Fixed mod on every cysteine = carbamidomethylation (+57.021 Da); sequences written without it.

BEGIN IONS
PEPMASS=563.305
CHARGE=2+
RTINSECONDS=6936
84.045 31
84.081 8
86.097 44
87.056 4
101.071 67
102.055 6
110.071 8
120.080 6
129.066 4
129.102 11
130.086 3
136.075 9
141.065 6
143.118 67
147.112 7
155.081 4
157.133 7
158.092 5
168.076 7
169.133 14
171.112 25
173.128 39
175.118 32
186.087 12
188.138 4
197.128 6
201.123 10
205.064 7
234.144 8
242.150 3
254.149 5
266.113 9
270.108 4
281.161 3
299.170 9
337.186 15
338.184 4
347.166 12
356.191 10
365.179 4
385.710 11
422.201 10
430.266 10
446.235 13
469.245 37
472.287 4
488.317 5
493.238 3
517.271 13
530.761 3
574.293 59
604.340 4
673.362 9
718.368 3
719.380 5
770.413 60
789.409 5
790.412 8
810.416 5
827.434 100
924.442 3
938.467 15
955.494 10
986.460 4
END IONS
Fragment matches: 827.43 y9; 101.07 Imm-Q; 143.12 a2; 770.41 y8; 574.29 y6; 86.10 Imm-L/I; 469.25 y10-H2O(2+); 175.12 y1; 84.05 Imm-Q-NH3; 171.11 b2; 938.47 y10-NH3; 337.19 y7(2+); 169.13 int. PV-CO; 517.27 y5; 446.24 y4; 347.17 y3; 186.09 int. QG; 385.71 y8(2+); 955.49 y10; 356.19 b4; 299.17 b3; 673.36 y7; 197.13 int. PV; 158.09 y1-NH3; 254.15 int. GPV; 810.42 y9-NH3; 155.08 int. GP; 338.18 b4-H2O; 129.07 int. GA; 242.15 int. LQ; 281.16 b3-H2O
Best match: GLQGPVGAVGDR - 99%
Calculated monoisotopic mass: 1124.5938 Da; Intensity explained: 75%; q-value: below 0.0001; Source protein: Collagen alpha-3(IX) chain precursor (col9a3, F1R1F1); Location: 232-243; Measured neutral mass: 1124.595 Da

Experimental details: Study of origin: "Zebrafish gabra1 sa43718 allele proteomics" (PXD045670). The analysed material came from Danio rerio. Proteomics of whole brain homogenates from zebrafish larvae carrying the gabra1 sa43718 nonsense allele compared with wildtype siblings. Pools of nine brains per genotype with two biological replicates were analysed to find proteins with abnormal expression after loss of gabra1 function. Sample conditions: material: whole brain homogenate. The digestion used trypsin. Tandem mass spectra were obtained on Q Exactive.